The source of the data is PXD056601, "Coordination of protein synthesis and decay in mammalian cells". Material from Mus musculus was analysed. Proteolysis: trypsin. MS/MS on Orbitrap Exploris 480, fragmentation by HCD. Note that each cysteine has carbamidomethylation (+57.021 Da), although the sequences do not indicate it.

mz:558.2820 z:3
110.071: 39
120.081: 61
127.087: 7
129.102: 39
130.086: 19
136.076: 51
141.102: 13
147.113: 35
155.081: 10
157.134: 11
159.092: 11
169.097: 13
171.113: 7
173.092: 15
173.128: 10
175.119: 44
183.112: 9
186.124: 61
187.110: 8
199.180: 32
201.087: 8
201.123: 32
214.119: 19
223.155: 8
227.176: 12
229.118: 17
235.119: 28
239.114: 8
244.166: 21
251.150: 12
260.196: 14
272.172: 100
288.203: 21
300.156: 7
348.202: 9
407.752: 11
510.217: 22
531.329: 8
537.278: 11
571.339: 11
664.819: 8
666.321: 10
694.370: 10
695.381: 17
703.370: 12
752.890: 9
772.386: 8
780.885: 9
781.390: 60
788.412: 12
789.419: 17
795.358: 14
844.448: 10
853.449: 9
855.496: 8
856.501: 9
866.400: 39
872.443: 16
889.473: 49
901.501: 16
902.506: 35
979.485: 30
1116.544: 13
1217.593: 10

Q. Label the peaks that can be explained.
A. 175.119 -> y1, 537.278 -> y4, 666.321 -> y5, 795.358 -> y6, 866.400 -> y7, 979.485 -> y8, 1116.544 -> y9, 1217.593 -> y10, 229.118 -> b2, 664.819 -> y11-17^2+, 789.419 -> b7-18, 201.123 -> a2, 110.071 -> immonium H, 120.081 -> immonium F

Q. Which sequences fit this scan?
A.
  IDVQTHLAEEFNTR | very high

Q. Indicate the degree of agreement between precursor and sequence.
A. Referenced to the computed m/z of 558.2812, the error is +1.5 ppm.

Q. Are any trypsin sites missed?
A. None.

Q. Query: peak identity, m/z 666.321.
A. The ion y5 accounts for m/z 666.321: the last 5 residues (EFNTR), charge 1+.